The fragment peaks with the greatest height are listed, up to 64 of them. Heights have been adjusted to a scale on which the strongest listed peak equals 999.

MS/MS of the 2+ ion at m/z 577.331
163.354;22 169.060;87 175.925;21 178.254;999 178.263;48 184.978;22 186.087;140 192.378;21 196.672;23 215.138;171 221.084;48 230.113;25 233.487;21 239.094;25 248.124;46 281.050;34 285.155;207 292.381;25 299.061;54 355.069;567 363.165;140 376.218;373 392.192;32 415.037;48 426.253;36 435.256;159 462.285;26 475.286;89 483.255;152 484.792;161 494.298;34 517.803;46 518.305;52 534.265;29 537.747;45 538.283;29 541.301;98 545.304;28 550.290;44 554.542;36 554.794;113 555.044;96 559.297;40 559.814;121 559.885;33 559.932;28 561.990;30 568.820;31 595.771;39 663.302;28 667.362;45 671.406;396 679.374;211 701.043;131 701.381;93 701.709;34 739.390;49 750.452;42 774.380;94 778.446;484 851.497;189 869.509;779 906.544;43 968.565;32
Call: GQVPTPVVKQT (prob. 99%)
Molecular formula: C51H88N14O16; Explained intensity: 51%; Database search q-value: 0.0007; Organism: Homo sapiens; Order taken from the database: G1-Q2, P4-T5, P6-V7
Explained peaks: y8 = 869.509; b8 = 778.446; y6 = 671.406; y3 = 376.218; b7 = 679.374; b3 = 285.155; y8-18 = 851.497; y9^2 = 484.792; y8^2 = 435.256; b5 = 483.255; b2 = 186.087; y4 = 475.286; b2-17 = 169.060; b10^2 13C = 518.305; b10^2 = 517.803; y2 = 248.124; b9 = 906.544; a8 = 750.452; y8-18^2 = 426.253; internal PTPVV = 494.298; precursor-17^2 = 568.820; y2-18 = 230.113

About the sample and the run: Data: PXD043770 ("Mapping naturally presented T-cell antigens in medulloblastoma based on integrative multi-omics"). Biological source: Homo sapiens. Conditions of this sample: material: brain tumor tissue; clinical group: medulloblastoma; extract: HLA class I immunoprecipitation (W6/32). Sample preparation did not include digestion with a protease. Mass spectrometer Orbitrap Fusion Lumos, fragmentation CID.